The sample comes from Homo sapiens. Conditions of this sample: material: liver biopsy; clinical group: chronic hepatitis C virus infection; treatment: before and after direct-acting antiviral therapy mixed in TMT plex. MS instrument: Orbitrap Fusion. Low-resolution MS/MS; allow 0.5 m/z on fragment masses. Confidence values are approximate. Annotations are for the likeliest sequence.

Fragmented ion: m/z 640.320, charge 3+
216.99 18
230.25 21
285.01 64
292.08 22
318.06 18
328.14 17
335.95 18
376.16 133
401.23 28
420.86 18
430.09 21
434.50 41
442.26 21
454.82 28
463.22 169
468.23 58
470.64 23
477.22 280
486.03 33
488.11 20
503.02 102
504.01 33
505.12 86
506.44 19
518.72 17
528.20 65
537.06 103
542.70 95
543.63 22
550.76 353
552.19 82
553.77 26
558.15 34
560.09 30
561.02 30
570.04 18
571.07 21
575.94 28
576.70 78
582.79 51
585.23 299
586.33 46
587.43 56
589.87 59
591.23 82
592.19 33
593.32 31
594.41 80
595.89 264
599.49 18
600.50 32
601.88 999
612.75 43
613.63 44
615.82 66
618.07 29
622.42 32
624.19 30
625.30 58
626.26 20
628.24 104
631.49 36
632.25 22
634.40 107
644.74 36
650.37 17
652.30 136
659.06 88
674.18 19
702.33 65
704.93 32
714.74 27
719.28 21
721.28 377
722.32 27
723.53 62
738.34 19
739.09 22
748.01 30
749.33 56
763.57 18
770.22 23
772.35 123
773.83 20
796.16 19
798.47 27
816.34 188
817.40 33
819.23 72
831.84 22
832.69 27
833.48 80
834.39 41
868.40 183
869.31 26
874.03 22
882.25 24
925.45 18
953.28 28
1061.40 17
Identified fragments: y1 at 376.16 | y2 at 505.12 | y3 at 652.30 | y4 at 819.23 | y6++ at 552.19 | b2 at 401.23 | b5 at 702.33 | b6 at 816.34 | b7++ at 477.22 | b8++ at 550.76 | b11++ at 772.35 | y4-H3PO4 at 721.28 | y5-H3PO4 at 868.40 | b9-H3PO4++ at 585.23 | y4-H3PO4 isotope at 722.32 | b6 isotope at 817.40 | y5-H3PO4 isotope at 869.31
Ranking:
- [+229.1629]-NGSLTNHFS[+79.9663]FEK[+229.1629] (secure)
Mods: a TMT 6/10/11-plex tag on the N-terminus, phosphorylation on S9 and a TMT 6/10/11-plex tag on K12 | Formula: C77[13C]8H130N19[15N]2O27P | Calculated mass: 1917.9392 Da | Matched intensity: 36% | Backbone bonds with an ion: 8 of 11 | Protein: Trifunctional purine biosynthetic protein adenosine-3 (GART, P22102) | Residues: 794-805 | Protein's organism: Homo sapiens | Measured neutral mass: 1917.938 Da | Order not fixed by the main ion series: N1-G2, S3-T5